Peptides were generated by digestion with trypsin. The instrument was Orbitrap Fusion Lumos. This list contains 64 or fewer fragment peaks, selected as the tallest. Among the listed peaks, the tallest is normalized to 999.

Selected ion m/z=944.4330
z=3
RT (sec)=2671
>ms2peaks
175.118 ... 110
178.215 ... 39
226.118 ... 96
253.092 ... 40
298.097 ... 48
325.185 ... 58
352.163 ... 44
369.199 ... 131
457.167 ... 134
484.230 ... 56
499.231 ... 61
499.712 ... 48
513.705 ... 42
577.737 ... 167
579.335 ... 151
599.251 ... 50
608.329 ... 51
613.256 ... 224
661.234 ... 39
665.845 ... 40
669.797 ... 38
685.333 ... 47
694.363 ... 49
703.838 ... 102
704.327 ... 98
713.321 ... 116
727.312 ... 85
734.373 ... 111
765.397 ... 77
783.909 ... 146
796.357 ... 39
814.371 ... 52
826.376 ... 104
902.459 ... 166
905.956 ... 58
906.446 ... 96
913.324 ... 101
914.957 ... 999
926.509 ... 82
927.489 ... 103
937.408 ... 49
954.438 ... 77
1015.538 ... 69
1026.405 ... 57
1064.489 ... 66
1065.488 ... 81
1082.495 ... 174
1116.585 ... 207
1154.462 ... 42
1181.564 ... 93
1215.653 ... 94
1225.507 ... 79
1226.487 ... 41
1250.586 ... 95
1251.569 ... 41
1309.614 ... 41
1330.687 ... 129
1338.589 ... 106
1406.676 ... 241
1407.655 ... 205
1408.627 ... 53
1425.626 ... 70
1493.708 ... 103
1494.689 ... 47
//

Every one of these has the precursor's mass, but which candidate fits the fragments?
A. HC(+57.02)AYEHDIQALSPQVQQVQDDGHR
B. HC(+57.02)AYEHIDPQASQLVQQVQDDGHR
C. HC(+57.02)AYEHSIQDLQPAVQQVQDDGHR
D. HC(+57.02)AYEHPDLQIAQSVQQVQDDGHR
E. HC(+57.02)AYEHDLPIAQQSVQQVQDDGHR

Choice A, HC(+57.02)AYEHDIQALSPQVQQVQDDGHR. Totals of matched b and y ions: 27 for A, 13 for B, 12 for C, 11 for D and 15 for E.

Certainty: secure
Assigned peaks:
y1	175.118
internal PQ	226.118
internal HD	253.092
b2	298.097
internal PQV	325.185
y3	369.199
b7^2+	457.167
y4	484.230
b8^2+	513.705
b9^2+	577.737
y5	599.251
b10^2+	613.256
b5	661.234
b11^2+	669.797
y12^2+	703.838
b12^2+	713.321
y6	727.312
y7	826.376
b7	913.324
y8-17	937.408
y8	954.438
b8	1026.405
y9-18	1064.489
y9-18 13C	1065.488
y9	1082.495
b9	1154.462
y10	1181.564
b10	1225.507
b22-18^2+	1251.569
y11	1309.614
b11	1338.589
y12	1406.676
b12	1425.626
y13	1493.708